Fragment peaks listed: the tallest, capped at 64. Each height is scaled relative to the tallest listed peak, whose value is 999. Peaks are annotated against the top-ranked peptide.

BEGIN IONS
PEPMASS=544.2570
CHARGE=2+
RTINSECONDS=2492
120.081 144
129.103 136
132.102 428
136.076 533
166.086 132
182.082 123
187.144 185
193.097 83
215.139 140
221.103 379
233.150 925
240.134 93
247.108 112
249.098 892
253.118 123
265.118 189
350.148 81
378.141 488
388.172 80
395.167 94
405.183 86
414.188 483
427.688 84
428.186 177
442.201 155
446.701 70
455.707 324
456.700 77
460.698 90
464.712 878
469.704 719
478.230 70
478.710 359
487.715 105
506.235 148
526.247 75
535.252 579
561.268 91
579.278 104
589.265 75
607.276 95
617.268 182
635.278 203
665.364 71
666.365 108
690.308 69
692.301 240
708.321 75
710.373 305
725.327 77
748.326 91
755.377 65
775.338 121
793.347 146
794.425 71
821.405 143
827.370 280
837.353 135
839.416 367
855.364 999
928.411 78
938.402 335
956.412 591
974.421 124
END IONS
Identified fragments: y1 = 132.10, immonium Y = 136.08, y2-H2O = 215.14, a2 = 221.10, y2 = 233.15, YT-H2O internal = 247.11, b2 = 249.10, YT internal = 265.12, a3 = 350.15, b3 = 378.14, b7++ = 428.19, b8-H2O++ = 469.70, KEGY internal = 478.23, b8++ = 478.71, b4 = 506.24, precursor-H2O++ = 535.25, b5-H2O = 617.27, b5 = 635.28, b6 = 692.30, y6 = 710.37, y7-H2O = 821.41, a7 = 827.37, b7-H2O = 837.35, y7 = 839.42, b7 = 855.36, a8 = 928.41, b8-H2O = 938.40, b8 = 956.41
Leading candidate: [Gln->pyro-Glu]-QHEKEGYTI (prob. 99%)
Formula: C48H70N12O17; Calculated mass: 1086.4982 Da; Mass error: +1.2 ppm; Explained intensity: 67%; Cleavages seen: 7 of 8; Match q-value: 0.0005; Protein: Clustered mitochondria protein homolog (CLUH, O75153); Organism: Homo sapiens; Observed mass: 1086.499 Da; Order not shown by the fragments: Q1-H2

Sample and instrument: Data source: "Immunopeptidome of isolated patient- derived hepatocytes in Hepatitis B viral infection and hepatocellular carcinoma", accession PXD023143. The sample comes from Homo sapiens. Keep in mind that nobody digested this sample with a protease before measuring it. Recorded with HCD fragmentation (instrument: Orbitrap Fusion Lumos).